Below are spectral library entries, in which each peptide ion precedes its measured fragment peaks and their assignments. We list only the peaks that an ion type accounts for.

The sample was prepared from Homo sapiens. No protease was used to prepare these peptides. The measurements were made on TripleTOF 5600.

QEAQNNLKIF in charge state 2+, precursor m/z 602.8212
101.07 230 imm Q
120.08 349 imm F
230.12 518 a2
240.10 446 b2-H2O
258.11 475 b2
279.17 824 y2
311.14 417 b3-H2O
329.15 512 b3
342.18 396 NNL internal
357.15 158 QNN internal
407.27 654 y3
439.19 337 b4-H2O
553.23 375 b5-H2O
667.28 999 b6-H2O
781.35 902 b7-NH3
798.38 131 b7
908.46 334 b8-H2O
947.53 139 y8
1204.64 684 parent
Match confidence: 98%